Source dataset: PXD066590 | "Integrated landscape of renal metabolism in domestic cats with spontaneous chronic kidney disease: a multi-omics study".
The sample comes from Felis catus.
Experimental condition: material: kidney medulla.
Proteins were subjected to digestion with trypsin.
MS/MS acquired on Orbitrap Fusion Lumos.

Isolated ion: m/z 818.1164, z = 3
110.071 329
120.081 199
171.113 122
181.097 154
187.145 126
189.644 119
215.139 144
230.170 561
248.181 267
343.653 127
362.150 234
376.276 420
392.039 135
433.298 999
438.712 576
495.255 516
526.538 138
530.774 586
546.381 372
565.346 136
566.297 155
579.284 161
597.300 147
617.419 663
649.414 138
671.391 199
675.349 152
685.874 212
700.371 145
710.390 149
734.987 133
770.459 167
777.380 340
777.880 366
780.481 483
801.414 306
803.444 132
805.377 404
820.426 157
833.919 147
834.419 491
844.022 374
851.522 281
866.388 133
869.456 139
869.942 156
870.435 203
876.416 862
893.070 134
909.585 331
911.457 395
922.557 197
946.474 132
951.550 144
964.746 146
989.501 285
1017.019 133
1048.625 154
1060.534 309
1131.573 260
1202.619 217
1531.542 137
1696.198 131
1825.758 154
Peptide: (+229.16)-MSMPEALAAATINAAYALGK(+229.16)
Assignment confidence: 0.99
Elemental formula: C103[13C]8H184N24[15N]2O31S2; Mass error: +0.1 ppm; Bond coverage: 14 of 19; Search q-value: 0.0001; From protein: Probable imidazolonepropionase (AMDHD1, A0ABI7XTM4); Location: 461-480; Organism: Felis catus
Peak identities: 376.276 [y1], 433.298 [y2], 546.381 [y3], 617.419 [y4], 780.481 [y5], 851.522 [y6], 922.557 [y7], 579.284 [b3], 805.377 [b5], 876.416 [b6], 989.501 [b7], 1060.534 [b8], 1131.573 [b9], 1202.619 [b10], 777.380 [a5], 230.170 [intact tag]